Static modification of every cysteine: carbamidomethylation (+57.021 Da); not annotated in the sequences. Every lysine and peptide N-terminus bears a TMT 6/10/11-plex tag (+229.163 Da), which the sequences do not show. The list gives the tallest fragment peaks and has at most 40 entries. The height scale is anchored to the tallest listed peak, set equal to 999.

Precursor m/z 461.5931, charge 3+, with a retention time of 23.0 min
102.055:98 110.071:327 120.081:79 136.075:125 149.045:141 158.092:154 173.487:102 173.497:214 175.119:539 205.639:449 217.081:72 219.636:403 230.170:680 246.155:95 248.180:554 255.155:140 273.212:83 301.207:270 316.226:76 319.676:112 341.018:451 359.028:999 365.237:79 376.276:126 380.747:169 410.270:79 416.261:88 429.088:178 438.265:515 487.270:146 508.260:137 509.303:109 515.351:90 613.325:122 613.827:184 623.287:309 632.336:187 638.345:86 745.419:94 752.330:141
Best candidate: AHAELSEQIR (confidence 0.80)
Observed mass: 1381.757 Da
Annotated peaks:
102.055 98 immonium E
110.071 327 immonium H
120.081 79 unassigned
136.075 125 unassigned
149.045 141 unassigned
158.092 154 y1-NH3+
173.487 102 unassigned
173.497 214 unassigned
175.119 539 y1+
205.639 449 unassigned
217.081 72 unassigned
219.636 403 b2++
230.170 680 cleaved tag
246.155 95 unassigned
248.180 554 unassigned
255.155 140 b3++
273.212 83 a1+
301.207 270 b1+
316.226 76 unassigned
319.676 112 b4++
341.018 451 unassigned
359.028 999 unassigned
365.237 79 unassigned
376.276 126 unassigned
380.747 169 unassigned
410.270 79 a2+
416.261 88 y3+
429.088 178 unassigned
438.265 515 b2+
487.270 146 unassigned
508.260 137 unassigned
509.303 109 b3+
515.351 90 unassigned
613.325 122 unassigned
613.827 184 unassigned
623.287 309 unassigned
632.336 187 y5+
638.345 86 b4+
745.419 94 y6+
752.330 141 unassigned

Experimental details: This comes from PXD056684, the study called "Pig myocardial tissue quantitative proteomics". Organism of origin: Sus scrofa domesticus. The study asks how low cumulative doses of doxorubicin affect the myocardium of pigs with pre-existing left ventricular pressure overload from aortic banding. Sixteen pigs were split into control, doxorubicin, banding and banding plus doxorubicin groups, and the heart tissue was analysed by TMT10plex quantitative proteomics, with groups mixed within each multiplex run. Recorded for this sample: strain: Large White; material: myocardial tissue. The enzyme used for digestion was trypsin. Instrument: Orbitrap Fusion (fragmentation by HCD).